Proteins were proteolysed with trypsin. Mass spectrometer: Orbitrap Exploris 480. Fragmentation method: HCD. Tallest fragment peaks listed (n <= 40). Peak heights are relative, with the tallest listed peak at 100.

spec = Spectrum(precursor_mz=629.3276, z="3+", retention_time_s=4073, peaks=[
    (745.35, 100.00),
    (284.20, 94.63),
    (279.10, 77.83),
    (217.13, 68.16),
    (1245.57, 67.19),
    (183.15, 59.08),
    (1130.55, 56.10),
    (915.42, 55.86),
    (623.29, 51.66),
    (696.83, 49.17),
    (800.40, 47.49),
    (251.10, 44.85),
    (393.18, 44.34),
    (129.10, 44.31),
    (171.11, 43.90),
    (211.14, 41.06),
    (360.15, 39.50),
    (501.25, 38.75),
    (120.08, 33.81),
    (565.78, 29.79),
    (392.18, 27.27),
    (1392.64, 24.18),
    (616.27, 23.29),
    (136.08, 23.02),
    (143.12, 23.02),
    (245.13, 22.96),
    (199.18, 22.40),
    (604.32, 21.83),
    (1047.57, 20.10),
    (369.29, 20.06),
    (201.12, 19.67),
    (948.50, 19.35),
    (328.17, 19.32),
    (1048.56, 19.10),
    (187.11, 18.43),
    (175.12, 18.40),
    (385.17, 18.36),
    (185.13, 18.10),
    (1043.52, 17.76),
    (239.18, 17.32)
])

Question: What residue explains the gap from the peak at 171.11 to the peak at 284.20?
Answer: Gap: 113.09 | Match: leucine or isoleucine (L/I) | Residue mass: 113.08

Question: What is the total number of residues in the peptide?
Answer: It has 16 residues.

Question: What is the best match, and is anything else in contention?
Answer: LGLIPFDSKDALDYYR
Posterior probability: 99%
Other contenders: none found

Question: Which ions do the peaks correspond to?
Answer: 745.35 [y12++]; 284.20 [b3+]; 279.10 [int. DY]; 217.13 [int. PF-CO]; 1245.57 [y10+]; 183.15 [int. IP-CO]; 1130.55 [y9+]; 915.42 [y7+]; 623.29 [y10++]; 696.83 [y11++]; 800.40 [y6+]; 251.10 [int. DY-CO]; 171.11 [b2+]; 211.14 [int. IP]; 360.15 [int. PFD]; 501.25 [y3+]; 120.08 [immonium F]; 565.78 [y9++]; 392.18 [int. LDY]; 1392.64 [y11+]; 616.27 [y4+]; 136.08 [immonium Y]; 143.12 [a2+]; 245.13 [int. PF]; 175.12 [y1+]; 185.13 [int. AL]; 1043.52 [y8+]

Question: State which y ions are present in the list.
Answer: y1, y3, y4, y6, y7, y8, y9, y10, y11 and y12.

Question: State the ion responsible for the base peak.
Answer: The ion observed at m/z 745.35 is y12++. It represents the last 12 residues (PFDSKDALDYYR), charge 2+.

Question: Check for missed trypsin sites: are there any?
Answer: Count: 1. Location: after K9.

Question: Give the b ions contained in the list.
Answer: b2 and b3.